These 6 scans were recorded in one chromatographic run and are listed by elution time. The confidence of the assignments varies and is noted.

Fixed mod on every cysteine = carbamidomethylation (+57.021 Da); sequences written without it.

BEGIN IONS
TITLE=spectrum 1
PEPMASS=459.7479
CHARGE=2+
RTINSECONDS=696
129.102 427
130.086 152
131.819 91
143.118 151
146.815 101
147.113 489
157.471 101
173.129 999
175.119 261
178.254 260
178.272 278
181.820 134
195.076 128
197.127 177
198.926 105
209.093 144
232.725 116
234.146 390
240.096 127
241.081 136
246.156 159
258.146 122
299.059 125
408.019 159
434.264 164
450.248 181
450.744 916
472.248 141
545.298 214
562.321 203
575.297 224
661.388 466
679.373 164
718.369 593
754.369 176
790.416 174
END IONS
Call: QEVQSLSK [probable, 95%]
Mods: none; Theoretical neutral mass: 917.4818 Da
Interpreted peaks: [(129.102, "y1-H2O"), (130.086, "y1-NH3"), (147.113, "y1"), (234.146, "y2"), (240.096, "b2-H2O"), (241.081, "b2-NH3"), (434.264, "y4"), (450.744, "precursor-H2O(2+)"), (545.298, "y5-NH3"), (562.321, "y5"), (661.388, "y6"), (754.369, "b7-H2O")]

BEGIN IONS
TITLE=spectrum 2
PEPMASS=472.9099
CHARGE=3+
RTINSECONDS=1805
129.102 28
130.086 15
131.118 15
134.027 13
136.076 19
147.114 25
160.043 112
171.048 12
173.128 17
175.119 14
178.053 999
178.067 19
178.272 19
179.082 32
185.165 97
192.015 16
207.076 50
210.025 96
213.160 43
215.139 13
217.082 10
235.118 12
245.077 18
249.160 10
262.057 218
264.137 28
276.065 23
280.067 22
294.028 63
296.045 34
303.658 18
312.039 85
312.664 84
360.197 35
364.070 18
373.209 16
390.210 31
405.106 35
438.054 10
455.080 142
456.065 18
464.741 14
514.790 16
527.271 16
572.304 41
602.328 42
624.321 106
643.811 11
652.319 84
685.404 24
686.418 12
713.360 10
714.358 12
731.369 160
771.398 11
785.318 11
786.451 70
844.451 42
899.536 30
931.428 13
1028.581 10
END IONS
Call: ICDEITGRVPEK [probable, 90%]
Mods: only the fixed ones; Theoretical neutral mass: 1415.7079 Da
Interpreted peaks: [(129.102, "y1-H2O"), (130.086, "y1-NH3"), (147.114, "y1"), (373.209, "y3"), (514.790, "y9(2+)"), (572.304, "y10(2+)"), (643.811, "y11-NH3(2+)"), (652.319, "y11(2+)"), (685.404, "y6"), (786.451, "y7"), (899.536, "y8"), (1028.581, "y9")]

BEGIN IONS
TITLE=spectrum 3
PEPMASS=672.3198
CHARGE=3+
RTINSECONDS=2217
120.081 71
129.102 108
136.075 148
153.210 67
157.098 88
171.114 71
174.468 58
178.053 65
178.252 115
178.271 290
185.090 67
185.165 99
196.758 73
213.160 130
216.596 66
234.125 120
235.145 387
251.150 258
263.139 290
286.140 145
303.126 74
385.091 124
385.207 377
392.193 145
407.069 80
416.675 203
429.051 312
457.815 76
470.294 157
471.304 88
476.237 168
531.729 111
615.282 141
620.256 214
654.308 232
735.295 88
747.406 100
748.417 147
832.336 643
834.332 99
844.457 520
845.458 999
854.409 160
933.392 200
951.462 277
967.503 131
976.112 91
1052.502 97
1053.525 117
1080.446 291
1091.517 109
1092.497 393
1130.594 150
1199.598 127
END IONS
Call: SPTNSSEIFTPAHEENVR [probable, 90%]
Mods: none; Theoretical neutral mass: 2013.9392 Da
Interpreted peaks: [(120.081, "Imm-F"), (157.098, "a2"), (185.090, "b2"), (286.140, "b3"), (392.193, "y6(2+)"), (476.237, "y8(2+)"), (854.409, "y7"), (951.462, "y8"), (1052.502, "y9"), (1199.598, "y10")]

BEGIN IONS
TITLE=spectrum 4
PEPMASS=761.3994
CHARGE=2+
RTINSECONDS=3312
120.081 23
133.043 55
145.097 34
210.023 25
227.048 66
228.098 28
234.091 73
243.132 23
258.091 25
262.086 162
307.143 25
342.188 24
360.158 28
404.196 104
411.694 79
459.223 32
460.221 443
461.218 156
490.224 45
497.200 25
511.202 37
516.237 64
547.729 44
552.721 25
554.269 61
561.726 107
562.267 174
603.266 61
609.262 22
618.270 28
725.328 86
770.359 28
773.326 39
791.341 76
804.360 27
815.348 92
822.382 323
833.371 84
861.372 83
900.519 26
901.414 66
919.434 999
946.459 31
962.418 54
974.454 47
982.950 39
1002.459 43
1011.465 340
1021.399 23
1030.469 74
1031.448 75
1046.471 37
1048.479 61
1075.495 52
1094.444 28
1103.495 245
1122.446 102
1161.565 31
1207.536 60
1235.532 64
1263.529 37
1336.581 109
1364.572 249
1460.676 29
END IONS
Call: LDMYVLNPVKDSK [probable, 90%]
Mods: none; Theoretical neutral mass: 1520.7909 Da
Interpreted peaks: [(360.158, "b3"), (900.519, "y8"), (946.459, "b8")]

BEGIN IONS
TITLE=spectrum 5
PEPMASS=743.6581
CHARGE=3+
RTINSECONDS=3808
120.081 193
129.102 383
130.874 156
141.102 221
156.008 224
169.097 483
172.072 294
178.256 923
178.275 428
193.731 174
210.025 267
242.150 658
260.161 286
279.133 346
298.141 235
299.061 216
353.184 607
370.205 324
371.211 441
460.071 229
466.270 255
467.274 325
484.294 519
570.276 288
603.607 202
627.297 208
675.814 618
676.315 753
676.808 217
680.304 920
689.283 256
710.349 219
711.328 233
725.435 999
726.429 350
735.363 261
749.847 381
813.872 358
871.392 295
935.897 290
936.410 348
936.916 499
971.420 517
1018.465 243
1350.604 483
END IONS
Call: none found

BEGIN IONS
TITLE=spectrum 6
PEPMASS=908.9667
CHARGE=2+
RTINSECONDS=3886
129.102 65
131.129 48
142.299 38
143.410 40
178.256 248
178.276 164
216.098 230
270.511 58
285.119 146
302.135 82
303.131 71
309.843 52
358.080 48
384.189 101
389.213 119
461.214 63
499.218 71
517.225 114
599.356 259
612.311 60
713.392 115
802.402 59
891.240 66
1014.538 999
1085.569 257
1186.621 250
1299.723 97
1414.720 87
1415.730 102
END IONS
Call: none found
A peptide near this m/z would explain some peaks: SQSVDITAPGFNPLGGAGK, 2+, precursor 908.47. Ions: b2 216.098, b3 303.131, y5 389.213, b5 517.225, y8 713.392, y11 1014.538, y12 1085.569, y13 1186.621

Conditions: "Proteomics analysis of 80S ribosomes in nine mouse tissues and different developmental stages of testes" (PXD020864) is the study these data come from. The sample was sourced from Mus musculus. The study profiles the protein composition of 80S monosomes purified from nine adult mouse tissues to look for tissue-specific ribosome heterogeneity. It also profiles testes at 1, 2, 3 and 4 weeks after birth to follow ribosome composition during testis development. The sample: material: brain; time: adult; extract: 80S ribosome (monosome) proteins. Enzyme: trypsin. Recorded with HCD fragmentation (instrument: Orbitrap Fusion Lumos).